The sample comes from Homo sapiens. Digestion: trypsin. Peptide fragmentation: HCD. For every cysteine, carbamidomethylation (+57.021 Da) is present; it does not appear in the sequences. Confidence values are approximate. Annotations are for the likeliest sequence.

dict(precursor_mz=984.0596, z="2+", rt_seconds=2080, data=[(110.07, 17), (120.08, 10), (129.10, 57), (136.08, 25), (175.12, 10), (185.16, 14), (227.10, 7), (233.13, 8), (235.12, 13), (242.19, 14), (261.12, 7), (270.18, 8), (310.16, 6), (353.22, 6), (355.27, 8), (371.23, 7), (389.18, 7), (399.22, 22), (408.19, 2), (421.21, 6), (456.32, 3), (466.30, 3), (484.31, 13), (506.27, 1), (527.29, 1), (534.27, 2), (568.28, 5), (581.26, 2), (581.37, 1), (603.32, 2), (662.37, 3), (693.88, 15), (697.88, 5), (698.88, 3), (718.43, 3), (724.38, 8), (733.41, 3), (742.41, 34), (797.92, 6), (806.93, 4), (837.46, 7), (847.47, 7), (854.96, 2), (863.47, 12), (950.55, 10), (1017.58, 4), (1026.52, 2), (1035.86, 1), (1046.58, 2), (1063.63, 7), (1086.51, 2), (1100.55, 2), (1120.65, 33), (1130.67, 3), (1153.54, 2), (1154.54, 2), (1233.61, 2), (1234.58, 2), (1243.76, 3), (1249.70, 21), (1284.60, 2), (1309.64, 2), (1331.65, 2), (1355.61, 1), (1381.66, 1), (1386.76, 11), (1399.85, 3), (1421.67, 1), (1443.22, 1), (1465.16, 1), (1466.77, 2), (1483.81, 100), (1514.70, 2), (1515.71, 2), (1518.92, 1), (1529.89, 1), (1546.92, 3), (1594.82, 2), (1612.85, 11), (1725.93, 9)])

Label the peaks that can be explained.
mz,ion
110.07,imm. H
120.08,imm. F
136.08,imm. Y
227.10,internal EP
233.13,internal PY-CO
235.12,internal PH
242.19,b2
261.12,internal PY
353.22,internal KLE-H2O
355.27,b3
371.23,internal KLE
408.19,internal FPY
421.21,y4
456.32,a4
466.30,b4-H2O
484.31,b4
534.27,internal PHEGL
568.28,y5
581.37,b5
693.88,y12(2+)
718.43,b6
724.38,y6
733.41,y13-H2O(2+)
742.41,y13(2+)
797.92,y14-H2O(2+)
806.93,y14(2+)
837.46,y7
847.47,b7
854.96,y15-NH3(2+)
863.47,y15(2+)
950.55,y8
1017.58,b9
1063.63,y9
1120.65,y10
1130.67,b10
1249.70,y11
1386.76,y12
1399.85,b12
1466.77,y13-NH3
1483.81,y13
1518.92,a13
1529.89,b13-NH3
1546.92,b13
1612.85,y14
1725.93,y15

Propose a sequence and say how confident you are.
LKLEPHEGLLLRFPYAA
Assignment confidence: 99%
Other possibilities: none found